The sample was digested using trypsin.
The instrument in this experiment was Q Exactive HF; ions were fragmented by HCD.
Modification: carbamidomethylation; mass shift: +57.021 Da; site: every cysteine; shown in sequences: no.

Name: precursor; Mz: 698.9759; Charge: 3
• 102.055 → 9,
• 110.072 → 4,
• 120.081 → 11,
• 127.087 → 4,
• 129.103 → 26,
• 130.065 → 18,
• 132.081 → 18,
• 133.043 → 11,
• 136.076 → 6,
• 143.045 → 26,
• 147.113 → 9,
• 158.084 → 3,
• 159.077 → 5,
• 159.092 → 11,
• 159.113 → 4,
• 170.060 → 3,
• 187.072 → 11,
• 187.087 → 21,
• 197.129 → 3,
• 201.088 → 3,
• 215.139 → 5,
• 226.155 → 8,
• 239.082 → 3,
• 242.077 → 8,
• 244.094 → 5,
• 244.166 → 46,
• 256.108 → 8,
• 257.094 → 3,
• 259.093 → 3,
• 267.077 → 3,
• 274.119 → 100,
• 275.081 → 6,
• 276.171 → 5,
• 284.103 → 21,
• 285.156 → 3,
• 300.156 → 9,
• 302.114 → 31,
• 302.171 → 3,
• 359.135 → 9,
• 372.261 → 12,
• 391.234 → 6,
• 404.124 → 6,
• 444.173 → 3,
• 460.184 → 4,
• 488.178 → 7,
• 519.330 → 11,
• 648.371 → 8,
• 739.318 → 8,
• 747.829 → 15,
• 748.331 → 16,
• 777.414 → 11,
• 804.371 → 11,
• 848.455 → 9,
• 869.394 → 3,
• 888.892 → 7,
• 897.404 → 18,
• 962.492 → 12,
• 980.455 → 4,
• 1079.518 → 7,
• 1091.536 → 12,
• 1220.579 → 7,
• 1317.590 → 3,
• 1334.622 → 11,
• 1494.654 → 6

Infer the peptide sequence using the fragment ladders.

Precursor m/z 698.9759, charge 3+, neutral mass 2093.906 Da.

The y ions, taken from the C-terminus, build up from water plus a proton (19.018):
y1 147.113: +128.095 = K
y2 244.166: +97.053 = P
y3 372.261: +128.095 = K
y4 519.330: +147.069 = F
y5 648.371: +129.041 = E
y6 777.414: +129.043 = E
y7 848.455: +71.041 = A
y8 962.492: +114.037 = N
y9 1091.536: +129.044 = E
y10 1220.579: +129.043 = E
y11 1334.622: +114.043 = N
y12 1494.654: +160.032 = C(+57.02)
MH+ minus the last y ion: 600.26 = residues left unassigned

We read the b series from the N-terminus, starting from a proton (1.007):
b2 302.114: +301.107 = possibly D + W (order not shown)
b3 359.135: +57.021 = G
b4 488.178: +129.043 = E

Across the two ladders, b 488.178 to the complement of y 1494.654: 113.09 = L/I

Result: {301.107}GELCNEENAEEFKPK, incomplete where a mass is shown. L is written for L/I.

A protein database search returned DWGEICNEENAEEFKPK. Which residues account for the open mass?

DW accounts for the 301.107 gap (calc. 301.106).
Total: 2093.900 Da calculated, 2093.906 Da from the precursor.

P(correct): 0.99
Peaks accounted for: 274.12 is a2, 244.17 is y2, 302.11 is b2, 129.10 is y1-H2O, 284.10 is b2-H2O, 897.40 is y15(2+), 748.33 is y12(2+) M+1, 747.83 is y12(2+), 962.49 is y8, 372.26 is y3, 1091.54 is y9, 1334.62 is y11, 804.37 is y13(2+), 120.08 is immonium F, 133.04 is immonium C(cam), 777.41 is y6, 519.33 is y4, 187.07 is internal-GE, 159.09 is immonium W, 102.06 is immonium E, 300.16 is internal-GEI, 848.46 is y7, 359.14 is b3, 147.11 is y1, 226.16 is y2-H2O, 739.32 is y12-NH3(2+), 648.37 is y5, 1220.58 is y10, 888.89 is y15-NH3(2+), 488.18 is b4, 275.08 is internal-CN, 1494.65 is y12, 404.12 is internal-CNE, 276.17 is internal-FK, 244.09 is internal-NE, 159.08 is internal-GE-CO, 460.18 is a4, 444.17 is internal-EENA, 259.09 is internal-EE, 1317.59 is y11-NH3, 201.09 is internal-AE